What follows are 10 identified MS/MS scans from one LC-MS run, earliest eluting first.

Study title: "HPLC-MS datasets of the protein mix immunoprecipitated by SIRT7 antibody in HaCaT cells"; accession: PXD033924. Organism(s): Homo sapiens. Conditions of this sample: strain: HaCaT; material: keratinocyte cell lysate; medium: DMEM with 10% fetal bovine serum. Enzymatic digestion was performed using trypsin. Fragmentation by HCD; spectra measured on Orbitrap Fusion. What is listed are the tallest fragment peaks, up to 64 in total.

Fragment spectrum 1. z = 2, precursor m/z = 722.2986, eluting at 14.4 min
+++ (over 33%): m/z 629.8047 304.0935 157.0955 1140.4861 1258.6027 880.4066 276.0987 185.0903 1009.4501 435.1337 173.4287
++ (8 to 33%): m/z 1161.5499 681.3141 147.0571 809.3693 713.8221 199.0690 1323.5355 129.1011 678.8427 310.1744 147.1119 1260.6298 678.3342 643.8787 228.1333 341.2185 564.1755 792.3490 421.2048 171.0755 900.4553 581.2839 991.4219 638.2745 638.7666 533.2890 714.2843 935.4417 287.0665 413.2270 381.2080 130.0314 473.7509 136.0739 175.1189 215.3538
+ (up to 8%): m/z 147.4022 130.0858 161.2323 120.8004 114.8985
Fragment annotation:
- 147.1119: y1
- 310.1744: y2
- 681.3141: y5
- 809.3693: y6
- 880.4066: y7
- 1009.4501: y8
- 1140.4861: y9
- 304.0935: b2
- 435.1337: b3
- 564.1755: b4
- 129.1011: y1-18
- 130.0858: y1-17
- 421.2048: y3-18
- 792.3490: y6-17
- 147.0571: a1
- 276.0987: a2
- 136.0739: immonium Y
Suggested sequence: C[+71.0371]EMEAQNQEYK [high, 90%]
Protein's organism: Homo sapiens

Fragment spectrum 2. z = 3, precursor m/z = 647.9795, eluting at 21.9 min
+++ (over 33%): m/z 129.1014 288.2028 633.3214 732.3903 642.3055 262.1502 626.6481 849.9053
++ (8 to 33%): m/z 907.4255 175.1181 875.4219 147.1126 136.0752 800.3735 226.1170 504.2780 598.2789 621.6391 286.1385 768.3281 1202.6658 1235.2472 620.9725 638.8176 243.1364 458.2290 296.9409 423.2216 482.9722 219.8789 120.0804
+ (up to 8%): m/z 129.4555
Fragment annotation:
- 175.1181: y1
- 262.1502: y2
- 504.2780: y4
- 633.3214: y5
- 732.3903: y6
- 800.3735: y13(2+)
- 849.9053: y14(2+)
- 907.4255: y15(2+)
- 458.2290: b4
- 875.4219: y15-64(2+)
- 226.1170: b2-18
- 626.6481: prec-64(3+)
- 642.3055: prec-17(3+)
- 243.1364: int(EL)
- 136.0752: immonium Y
Suggested sequence: KDVDEAYM(ox)NKVELESR [very high, 99%]
Molecular formula: C81H132N22O31S | Monoisotopic mass: 1940.9150 Da | Precursor error: +0.9 ppm | Explained intensity: 55% | Protein's organism: Homo sapiens | Order not shown by the fragments: E5-K10, L13-E14

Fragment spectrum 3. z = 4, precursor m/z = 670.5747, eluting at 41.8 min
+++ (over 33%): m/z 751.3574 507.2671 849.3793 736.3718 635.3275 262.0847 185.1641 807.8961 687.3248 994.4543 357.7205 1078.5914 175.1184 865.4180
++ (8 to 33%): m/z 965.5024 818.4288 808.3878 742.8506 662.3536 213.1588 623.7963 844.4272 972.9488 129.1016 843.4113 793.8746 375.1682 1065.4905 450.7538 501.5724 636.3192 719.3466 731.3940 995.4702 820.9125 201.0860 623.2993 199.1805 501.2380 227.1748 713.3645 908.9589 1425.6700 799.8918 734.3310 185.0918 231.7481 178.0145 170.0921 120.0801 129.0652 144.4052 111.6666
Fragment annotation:
- 175.1184: y1
- 507.2671: y4
- 635.3275: y5
- 736.3718: y6
- 865.4180: y7
- 994.4543: y8
- 1065.4905: y9
- 623.2993: b10(2+)
- 687.3248: b11(2+)
- 751.3574: b12(2+)
- 501.2380: b12(3+)
- 807.8961: b13(2+)
- 843.4113: b14(2+)
- 719.3466: y6-17
- 742.8506: b12-17(2+)
- 201.0860: int(AE)
- 120.0801: immonium F
- 501.5724: b12(3+) M+1
- 623.7963: b10(2+) M+1
Suggested sequence: RLQEDKEQM(ox)AQQLAEETQGFQR [high, 90%]
Molecular formula: C110H179N35O41S | Monoisotopic mass: 2678.2718 Da | Precursor error: -0.8 ppm | Explained intensity: 47% | Protein's organism: Homo sapiens | Order not shown by the fragments: R1-A10, G19-Q21

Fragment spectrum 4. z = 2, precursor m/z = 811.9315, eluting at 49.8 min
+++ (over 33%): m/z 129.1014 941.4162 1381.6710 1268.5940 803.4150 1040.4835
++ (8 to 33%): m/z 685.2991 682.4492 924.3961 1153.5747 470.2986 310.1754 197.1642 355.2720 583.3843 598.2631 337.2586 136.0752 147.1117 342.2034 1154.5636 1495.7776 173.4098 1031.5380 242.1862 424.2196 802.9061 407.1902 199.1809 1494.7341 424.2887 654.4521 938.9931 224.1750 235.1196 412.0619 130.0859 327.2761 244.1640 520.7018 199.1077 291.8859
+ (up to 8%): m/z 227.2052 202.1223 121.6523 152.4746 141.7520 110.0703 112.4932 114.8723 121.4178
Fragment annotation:
- 147.1117: y1
- 310.1754: y2
- 424.2196: y3
- 598.2631: y4
- 685.2991: y5
- 941.4162: y7
- 1040.4835: y8
- 1153.5747: y9
- 1268.5940: y10
- 1381.6710: y11
- 242.1862: b2
- 355.2720: b3
- 470.2986: b4
- 583.3843: b5
- 682.4492: b6
- 129.1014: y1-18
- 130.0859: y1-17
- 407.1902: y3-17
- 924.3961: y7-17
- 224.1750: b2-18
- 337.2586: b3-18
- 327.2761: a3
- 654.4521: a6
- 803.4150: prec-17(2+)
- 342.2034: int(LLD)
- 136.0752: immonium Y
Suggested sequence: KLLDLVQQSC[+71.0371]NYK [high, 90%]
Protein's organism: Homo sapiens

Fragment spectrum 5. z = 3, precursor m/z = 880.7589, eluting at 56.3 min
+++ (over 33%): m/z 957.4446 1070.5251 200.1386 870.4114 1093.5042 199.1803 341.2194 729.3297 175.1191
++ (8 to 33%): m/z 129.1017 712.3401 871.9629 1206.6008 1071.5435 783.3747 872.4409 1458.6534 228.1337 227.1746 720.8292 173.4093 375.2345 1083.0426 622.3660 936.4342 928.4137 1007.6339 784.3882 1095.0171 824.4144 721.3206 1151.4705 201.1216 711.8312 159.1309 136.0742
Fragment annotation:
- 175.1191: y1
- 375.2345: y3
- 712.3401: y5
- 783.3747: y6
- 870.4114: y7
- 957.4446: y8
- 1070.5251: y9
- 227.1746: b2
- 824.4144: b8
- 729.3297: b14(2+)
- 199.1803: a2
- 201.1216: int(LS)
- 136.0742: immonium Y
Suggested sequence: LLTSHTGNTSNSEDILSSAC[+71.0371]YTVR [high, 90%]
Protein's organism: Homo sapiens

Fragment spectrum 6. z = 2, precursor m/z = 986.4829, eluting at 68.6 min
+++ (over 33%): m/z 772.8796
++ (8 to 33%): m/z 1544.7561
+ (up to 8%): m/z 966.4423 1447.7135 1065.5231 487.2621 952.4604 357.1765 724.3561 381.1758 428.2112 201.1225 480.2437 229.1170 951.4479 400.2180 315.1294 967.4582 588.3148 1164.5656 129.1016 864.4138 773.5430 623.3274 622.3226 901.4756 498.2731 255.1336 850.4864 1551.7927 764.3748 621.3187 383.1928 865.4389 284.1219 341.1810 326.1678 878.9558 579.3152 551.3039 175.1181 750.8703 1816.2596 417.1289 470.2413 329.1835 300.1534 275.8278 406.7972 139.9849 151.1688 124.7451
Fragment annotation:
- 175.1181: y1
- 487.2621: y4
- 588.3148: y5
- 966.4423: y8
- 1065.5231: y9
- 1164.5656: y10
- 1447.7135: y13
- 724.3561: y13(2+)
- 1544.7561: y14
- 772.8796: y14(2+)
- 229.1170: b2
- 300.1534: b3
- 357.1765: b4
- 428.2112: b5
- 622.3226: b7
- 470.2413: y4-17
- 764.3748: y14-17(2+)
- 201.1225: a2
- 329.1835: a4
- 400.2180: a5
- 284.1219: int(PGE)
- 381.1758: int(PPGE)
- 383.1928: int(PGEV)
- 480.2437: int(PPGEV)
- 579.3152: int(PPGEVV)
Suggested sequence: DLAGAPPGEVVGC[+71.0371]FTPQSR [high, 90%]
Protein's organism: Homo sapiens

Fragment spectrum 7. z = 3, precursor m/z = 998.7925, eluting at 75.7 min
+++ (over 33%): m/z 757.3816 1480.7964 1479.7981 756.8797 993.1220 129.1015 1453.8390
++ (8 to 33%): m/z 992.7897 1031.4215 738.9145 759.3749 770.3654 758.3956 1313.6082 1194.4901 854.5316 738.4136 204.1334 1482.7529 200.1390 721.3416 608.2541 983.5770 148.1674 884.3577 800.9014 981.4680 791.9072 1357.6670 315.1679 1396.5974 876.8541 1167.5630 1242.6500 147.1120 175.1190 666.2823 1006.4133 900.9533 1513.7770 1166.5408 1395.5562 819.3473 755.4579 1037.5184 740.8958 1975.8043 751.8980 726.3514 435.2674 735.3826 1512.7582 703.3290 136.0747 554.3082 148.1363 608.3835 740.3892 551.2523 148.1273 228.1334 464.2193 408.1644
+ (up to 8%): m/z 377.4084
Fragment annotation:
- 147.1120: y1
- 204.1334: y2
- 464.2193: y4
- 551.2523: y5
- 666.2823: y6
- 884.3577: y8
- 1031.4215: y9
- 1194.4901: y10
- 1395.5562: y12
- 819.3473: y14(2+)
- 876.8541: y15(2+)
- 1006.4133: y18(2+)
- 608.3835: b5
- 755.4579: b6
- 854.5316: b7
- 983.5770: b8
- 1242.6500: b11
- 1357.6670: b12
- 900.9533: b16(2+)
- 129.1015: y1-18
- 315.1679: y3-18
- 175.1190: b3-18(2+)
- 791.9072: b14-17(2+)
- 992.7897: prec-18(3+)
- 993.1220: prec-17(3+)
- 136.0747: immonium Y
Suggested sequence: RPIIQFVESGDDKNSNYFSMDSMEGK [very high, 99%]
Molecular formula: C128H196N34O45S2 | Monoisotopic mass: 2993.3535 Da | Precursor error: +0.7 ppm | Explained intensity: 35% | Protein's organism: Homo sapiens | Order not shown by the fragments: R1-Q5, S9-D11, K13-N14, S15-N16, S19-M20, M23-E24

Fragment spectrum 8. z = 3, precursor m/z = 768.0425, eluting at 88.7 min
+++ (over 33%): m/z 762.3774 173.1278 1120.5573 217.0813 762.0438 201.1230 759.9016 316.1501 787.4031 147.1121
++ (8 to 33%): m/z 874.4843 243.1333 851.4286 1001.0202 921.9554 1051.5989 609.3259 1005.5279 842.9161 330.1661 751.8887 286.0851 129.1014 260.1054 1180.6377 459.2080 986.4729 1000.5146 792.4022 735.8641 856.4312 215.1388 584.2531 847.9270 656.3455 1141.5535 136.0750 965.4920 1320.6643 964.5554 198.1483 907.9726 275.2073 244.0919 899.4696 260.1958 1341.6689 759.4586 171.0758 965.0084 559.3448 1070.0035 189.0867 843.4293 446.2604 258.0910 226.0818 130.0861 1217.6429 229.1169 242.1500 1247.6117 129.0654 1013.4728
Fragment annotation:
- 147.1121: y1
- 260.1958: y2
- 1247.6117: y11
- 751.8887: y14(2+)
- 787.4031: y15(2+)
- 851.4286: y16(2+)
- 907.9726: y17(2+)
- 965.0084: y18(2+)
- 1000.5146: y19(2+)
- 986.4729: b18(2+)
- 129.1014: y1-18
- 130.0861: y1-17
- 842.9161: y16-17(2+)
- 899.4696: y17-17(2+)
- 286.0851: b2-17
- 584.2531: b5-17
- 1013.4728: b19-17(2+)
- 1070.0035: b20-17(2+)
- 762.0438: prec-18(3+)
- 762.3774: prec-17(3+)
- 1001.0202: y19(2+) M+1
Suggested sequence: QC[+71.0371]ANLQAAIADAEQRGEMALK [high, 90%]
Probably mixed in: TDLEMQIESLNEELAYM(ox)KK/3 at m/z 767.71, with b2 217.0813, y2 275.2073, b3 330.1661, b4 459.2080, y5 656.3455, y9 1141.5535, y11 1341.6689

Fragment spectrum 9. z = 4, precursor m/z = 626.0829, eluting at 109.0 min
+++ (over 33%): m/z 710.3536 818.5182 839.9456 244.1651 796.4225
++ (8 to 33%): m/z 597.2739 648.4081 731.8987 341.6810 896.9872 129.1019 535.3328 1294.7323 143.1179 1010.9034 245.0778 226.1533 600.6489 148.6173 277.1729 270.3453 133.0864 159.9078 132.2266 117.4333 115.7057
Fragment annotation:
- 244.1651: y2
- 535.3328: y4
- 648.4081: y5
- 818.5182: y7
- 731.8987: y13(2+)
- 796.4225: y14(2+)
- 839.9456: y15(2+)
- 597.2739: b5
- 710.3536: b6
- 129.1019: y1-18
- 226.1533: y2-18
- 245.0778: int(DE)
Suggested sequence: M(ox)KGYTLLSEGIDEMVGIIYKPK [high, 90%]
Molecular formula: C113H185N25O34S2 | Monoisotopic mass: 2500.2957 Da | Precursor error: +2.7 ppm | Explained intensity: 67% | Protein's organism: Homo sapiens | Order not shown by the fragments: M1-T5, G10-V15, G16-I17, Y19-K20, P21-K22

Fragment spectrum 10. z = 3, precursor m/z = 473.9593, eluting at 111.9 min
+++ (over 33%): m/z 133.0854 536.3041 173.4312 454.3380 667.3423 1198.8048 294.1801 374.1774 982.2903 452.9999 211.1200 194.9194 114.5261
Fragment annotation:
- 294.1801: y2
- 536.3041: y4
- 667.3423: y5
- 454.3380: b4
- 374.1774: int(LME)
Suggested sequence: KLVIVSLMELFK [high, 90%]
Molecular formula: C68H118N14O16S | Monoisotopic mass: 1418.8571 Da | Precursor error: -0.7 ppm | Explained intensity: 45% | Protein's organism: Homo sapiens | Order not shown by the fragments: K1-I4, V5-L7, E9-L10, F11-K12